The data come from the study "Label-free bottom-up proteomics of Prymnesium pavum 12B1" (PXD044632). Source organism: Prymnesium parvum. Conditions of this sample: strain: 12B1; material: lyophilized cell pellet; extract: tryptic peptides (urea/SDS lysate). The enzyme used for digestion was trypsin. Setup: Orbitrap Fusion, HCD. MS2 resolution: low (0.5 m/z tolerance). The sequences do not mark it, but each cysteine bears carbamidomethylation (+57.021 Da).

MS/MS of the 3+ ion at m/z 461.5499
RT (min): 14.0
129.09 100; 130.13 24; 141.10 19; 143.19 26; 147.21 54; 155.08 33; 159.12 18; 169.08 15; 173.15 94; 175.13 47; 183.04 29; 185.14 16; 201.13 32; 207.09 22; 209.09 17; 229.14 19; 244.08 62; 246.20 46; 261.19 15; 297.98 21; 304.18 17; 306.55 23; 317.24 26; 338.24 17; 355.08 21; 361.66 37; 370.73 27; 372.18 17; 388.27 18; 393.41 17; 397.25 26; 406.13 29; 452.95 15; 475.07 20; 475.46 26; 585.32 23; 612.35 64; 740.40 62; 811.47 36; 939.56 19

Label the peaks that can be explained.
m/z 129.09: b2
m/z 159.12: y3^2+
m/z 175.13: y1
m/z 229.14: y2-17
m/z 246.20: y2
m/z 317.24: y3
m/z 370.73: y8^2+
m/z 388.27: y4
m/z 397.25: y9-18^2+
m/z 406.13: y9^2+
m/z 612.35: y6
m/z 740.40: y8
m/z 811.47: y9
m/z 939.56: y11

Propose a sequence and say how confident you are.
- GAEADGAAGAHSAAAR - almost certain